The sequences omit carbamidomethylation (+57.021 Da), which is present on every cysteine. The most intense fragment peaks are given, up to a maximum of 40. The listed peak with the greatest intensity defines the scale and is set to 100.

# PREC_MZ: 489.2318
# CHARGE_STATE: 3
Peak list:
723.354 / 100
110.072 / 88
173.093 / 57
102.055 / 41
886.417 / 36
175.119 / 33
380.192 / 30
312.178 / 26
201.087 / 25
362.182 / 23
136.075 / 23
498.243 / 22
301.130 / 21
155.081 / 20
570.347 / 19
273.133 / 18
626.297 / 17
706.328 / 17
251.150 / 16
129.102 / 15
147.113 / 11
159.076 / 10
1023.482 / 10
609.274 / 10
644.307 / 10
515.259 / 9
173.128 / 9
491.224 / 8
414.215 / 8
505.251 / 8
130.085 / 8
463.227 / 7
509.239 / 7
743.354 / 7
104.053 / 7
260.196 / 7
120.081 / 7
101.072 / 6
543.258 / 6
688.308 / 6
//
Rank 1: AEELHYPQGEHR (confidence 0.99)
PTMs: none
Calculated monoisotopic mass: 1464.6746 Da
Precursor error: -0.7 ppm
Intensity explained: 79%
Bond coverage: 8 of 11
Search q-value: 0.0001
Protein: Reticulocalbin-2 (Rcn2, Q62703)
Position in protein: 28-39
Organism: Rattus norvegicus
Assignments:
ion	m/z
y1	175.119
y2	312.178
y4	498.243
y5	626.297
y6	723.354
y6 2+	362.182
y7	886.417
y8	1023.482
b2	201.087
y5-NH3	609.274
y6-NH3	706.328
a2	173.093
LH internal	251.150
HY-CO internal	273.133
HY internal	301.130
ELH internal	380.192
LHY internal	414.215
EELH internal	509.239
ELHY internal	543.258
immonium Q	101.072
immonium E	102.055
immonium H	110.072
immonium Y	136.075

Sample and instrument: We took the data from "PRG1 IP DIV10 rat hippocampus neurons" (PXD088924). The analysed material came from Rattus norvegicus. Sample conditions: material: primary hippocampal neurons, immunoprecipitate; time: 10 days in vitro. The digest was prepared with trypsin. MS/MS acquired on Q Exactive HF-X. Peaks come from MaxQuant's processed lists, in which most multiply charged fragments are given as 1+.